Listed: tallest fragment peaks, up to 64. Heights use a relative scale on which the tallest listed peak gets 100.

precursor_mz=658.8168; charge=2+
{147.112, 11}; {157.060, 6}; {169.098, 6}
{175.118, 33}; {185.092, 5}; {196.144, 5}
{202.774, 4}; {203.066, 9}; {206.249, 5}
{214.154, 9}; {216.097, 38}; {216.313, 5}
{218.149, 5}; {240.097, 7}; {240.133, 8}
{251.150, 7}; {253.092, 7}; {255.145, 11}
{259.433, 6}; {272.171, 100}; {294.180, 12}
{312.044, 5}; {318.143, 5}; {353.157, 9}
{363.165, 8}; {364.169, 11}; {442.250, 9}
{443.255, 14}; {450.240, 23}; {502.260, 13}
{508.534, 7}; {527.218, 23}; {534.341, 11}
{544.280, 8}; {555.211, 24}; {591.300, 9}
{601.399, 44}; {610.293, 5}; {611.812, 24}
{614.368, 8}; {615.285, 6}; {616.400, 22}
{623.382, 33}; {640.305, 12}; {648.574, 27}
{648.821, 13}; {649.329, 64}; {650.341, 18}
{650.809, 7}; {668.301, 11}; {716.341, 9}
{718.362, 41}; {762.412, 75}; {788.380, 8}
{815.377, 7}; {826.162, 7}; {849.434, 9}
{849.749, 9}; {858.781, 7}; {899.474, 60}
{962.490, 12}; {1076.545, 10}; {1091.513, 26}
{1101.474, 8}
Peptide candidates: {"SDSQHLFTEPR": "99%"}
Monoisotopic mass: 1315.6157 Da
Bonds covered: 7 of 10
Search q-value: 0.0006
Organism: Rattus norvegicus
Observed mass: 1315.619 Da
Fragment ions:
y1	175.118
b2	203.066
int(SQ)	216.097
int(HL)	251.150
y2-NH3	255.145
y2	272.171
int(SQH)	353.157
y7++	450.240
y4	502.260
a5	527.218
b5	555.211
a6	640.305
y5	649.329
b6	668.301
y6	762.412
y7	899.474

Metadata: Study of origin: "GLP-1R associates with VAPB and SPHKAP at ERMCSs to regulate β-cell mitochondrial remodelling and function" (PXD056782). The specimen is from Rattus norvegicus. The sample: material: beta cell line (insulinoma cells); extract: anti-FLAG co-immunoprecipitate, on-bead tryptic digest. Protein cleavage by trypsin. The mass spectrometer used was Q Exactive, with HCD as the fragmentation method.